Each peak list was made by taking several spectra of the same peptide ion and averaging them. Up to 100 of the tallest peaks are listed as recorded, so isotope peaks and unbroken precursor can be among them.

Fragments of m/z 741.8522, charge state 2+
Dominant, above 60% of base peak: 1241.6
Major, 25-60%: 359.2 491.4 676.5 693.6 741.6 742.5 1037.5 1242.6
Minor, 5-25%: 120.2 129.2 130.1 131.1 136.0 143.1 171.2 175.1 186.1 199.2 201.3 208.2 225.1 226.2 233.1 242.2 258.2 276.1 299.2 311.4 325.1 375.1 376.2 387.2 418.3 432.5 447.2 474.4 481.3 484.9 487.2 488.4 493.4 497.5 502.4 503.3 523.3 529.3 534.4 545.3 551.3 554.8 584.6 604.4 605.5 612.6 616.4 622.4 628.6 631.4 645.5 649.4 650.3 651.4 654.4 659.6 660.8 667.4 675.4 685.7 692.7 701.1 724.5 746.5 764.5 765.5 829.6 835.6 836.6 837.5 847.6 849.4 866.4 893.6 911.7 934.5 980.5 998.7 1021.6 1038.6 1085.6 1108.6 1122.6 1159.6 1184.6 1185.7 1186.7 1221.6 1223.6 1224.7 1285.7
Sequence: IQGFGNTNYEPSR
How sure: confident, 99%
Modified residues: none
Molecular formula: C64H95N19O22
Cleavages seen: 10 of 12
Fragment assignments:
175.1,y1
359.2,y3
488.4,y4
651.4,y5
866.4,y7
980.5,y8
1037.5,y9
1184.6,y10
1241.6,y11
242.2,b2
299.2,b3
503.3,b5
1221.6,b11
849.4,y7-NH3
1223.6,y11-H2O
676.5,y12-H2O++
225.1,b2-NH3
418.3,a4
120.2,imm F
136.0,imm Y
1038.6,y9 isotope
1185.7,y10 isotope
1224.7,y11-H2O isotope
1242.6,y11 isotope

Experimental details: The sample is from Zea mays. Frag. method: HCD. MS2 resolution: low (0.5 m/z tolerance).